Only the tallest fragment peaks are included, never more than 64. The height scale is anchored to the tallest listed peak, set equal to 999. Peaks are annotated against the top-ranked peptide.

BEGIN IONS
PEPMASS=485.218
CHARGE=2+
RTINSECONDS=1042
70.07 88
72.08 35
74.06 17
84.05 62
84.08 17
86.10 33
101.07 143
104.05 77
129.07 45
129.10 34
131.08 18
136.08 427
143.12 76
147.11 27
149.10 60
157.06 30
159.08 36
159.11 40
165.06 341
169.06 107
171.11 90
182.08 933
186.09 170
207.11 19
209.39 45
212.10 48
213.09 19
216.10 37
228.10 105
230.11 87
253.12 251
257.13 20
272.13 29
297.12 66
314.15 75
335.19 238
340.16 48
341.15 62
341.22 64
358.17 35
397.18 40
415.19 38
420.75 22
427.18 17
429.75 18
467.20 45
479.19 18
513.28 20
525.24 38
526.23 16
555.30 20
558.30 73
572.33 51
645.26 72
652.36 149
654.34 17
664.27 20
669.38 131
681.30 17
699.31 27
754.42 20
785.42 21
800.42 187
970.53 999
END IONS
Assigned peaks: immonium T = 74.06, immonium Q-NH3 = 84.05, immonium Q = 101.07, immonium Y = 136.08, b2-NH3 = 169.06, y1 = 182.08, b2 = 186.09, y2 = 253.12, b3-NH3 = 297.12, b3 = 314.15, int(QQT-H2O) = 340.16, int(QQT) = 358.17, b4-H2O = 397.18, b4 = 415.19, y4 = 427.18, b5-H2O = 525.24, b5-NH3 = 526.23, b7-H2O = 699.31
Potential peptides:
  GQQTQSSAY 99%
Formula: C39H60N12O17
Theoretical neutral mass: 968.4199 Da
Share of listed intensity explained: 40%
Protein match: YTH domain-containing family protein 1 (YTHDF1, Q9BYJ9)

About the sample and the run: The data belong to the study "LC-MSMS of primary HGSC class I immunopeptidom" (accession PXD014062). Taxon: Homo sapiens. Conditions of this sample: material: ovarian tumor tissue; clinical group: high-grade serous ovarian carcinoma; extract: MHC class I immunoprecipitated peptides (W6/32). The experiment did not involve protease digestion of the sample. Measurements were performed with Q Exactive HF as the instrument.